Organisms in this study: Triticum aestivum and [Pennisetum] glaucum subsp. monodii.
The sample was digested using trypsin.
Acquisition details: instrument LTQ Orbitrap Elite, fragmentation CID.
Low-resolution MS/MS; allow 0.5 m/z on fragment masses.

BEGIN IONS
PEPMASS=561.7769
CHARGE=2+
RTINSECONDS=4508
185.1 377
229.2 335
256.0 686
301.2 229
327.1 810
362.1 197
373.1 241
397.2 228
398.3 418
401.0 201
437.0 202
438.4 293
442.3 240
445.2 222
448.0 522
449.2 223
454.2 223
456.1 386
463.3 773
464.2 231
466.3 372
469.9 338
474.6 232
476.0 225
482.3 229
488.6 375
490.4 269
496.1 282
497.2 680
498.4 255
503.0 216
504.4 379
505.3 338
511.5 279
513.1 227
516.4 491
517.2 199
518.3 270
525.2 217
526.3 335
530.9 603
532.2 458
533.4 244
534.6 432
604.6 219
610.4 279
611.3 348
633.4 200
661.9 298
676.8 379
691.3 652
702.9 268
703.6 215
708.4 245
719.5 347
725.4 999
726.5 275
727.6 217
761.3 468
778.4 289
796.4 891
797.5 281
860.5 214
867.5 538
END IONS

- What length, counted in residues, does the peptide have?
  Length: 11 residues.

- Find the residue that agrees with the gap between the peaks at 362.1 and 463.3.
  The gap is 101.2, which matches threonine (T), residue mass 101.0.

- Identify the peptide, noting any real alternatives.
  [Acetyl]-AAAAADFTQSK
Certainty: 0.99

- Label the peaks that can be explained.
  b2 = 185.1, b3 = 256.0, b4 = 327.1, y3 = 362.1, b5 = 398.3, y4-18 = 445.2, y4 = 463.3, y4 isotope = 464.2, y9^2 = 469.9, b6 = 513.1, y5 = 610.4, y6 = 725.4, y6 isotope = 726.5, b8 = 761.3, y7-18 = 778.4, y7 = 796.4, y7 isotope = 797.5, y8 = 867.5